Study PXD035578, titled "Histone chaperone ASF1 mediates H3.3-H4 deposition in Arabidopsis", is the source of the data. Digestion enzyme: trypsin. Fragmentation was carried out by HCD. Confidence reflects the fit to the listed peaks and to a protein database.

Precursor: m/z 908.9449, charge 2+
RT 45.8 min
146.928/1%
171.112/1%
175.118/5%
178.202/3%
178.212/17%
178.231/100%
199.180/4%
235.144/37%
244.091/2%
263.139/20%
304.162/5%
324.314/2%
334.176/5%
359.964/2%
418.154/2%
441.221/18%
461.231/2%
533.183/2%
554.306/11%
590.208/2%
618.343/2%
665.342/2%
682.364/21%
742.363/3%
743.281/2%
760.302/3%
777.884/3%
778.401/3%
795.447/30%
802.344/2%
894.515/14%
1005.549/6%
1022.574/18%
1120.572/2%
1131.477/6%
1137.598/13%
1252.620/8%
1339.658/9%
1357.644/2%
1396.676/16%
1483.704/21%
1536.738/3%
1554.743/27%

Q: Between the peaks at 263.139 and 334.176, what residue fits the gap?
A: Gap of 71.037 observed, consistent with residue mass 71.037 for alanine (A).

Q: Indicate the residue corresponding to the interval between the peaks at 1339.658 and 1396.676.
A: Here the gap is 57.018, a match for glycine (G) with its residue mass of 57.021.

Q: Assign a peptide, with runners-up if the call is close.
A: YVASGSDDQVIQIHER, probability 0.99

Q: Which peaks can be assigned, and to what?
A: {"171.112": "internal VA", "175.118": "y1", "235.144": "a2", "244.091": "internal DQ", "263.139": "b2", "304.162": "y2", "334.176": "b3", "441.221": "y3", "554.306": "y4", "665.342": "y5-NH3", "682.364": "y5", "742.363": "y13^2+", "777.884": "y14^2+", "795.447": "y6", "894.515": "y7", "1005.549": "y8-NH3", "1022.574": "y8", "1120.572": "y9-NH3", "1137.598": "y9", "1252.620": "y10", "1339.658": "y11", "1396.676": "y12", "1483.704": "y13", "1536.738": "y14-H2O", "1554.743": "y14"}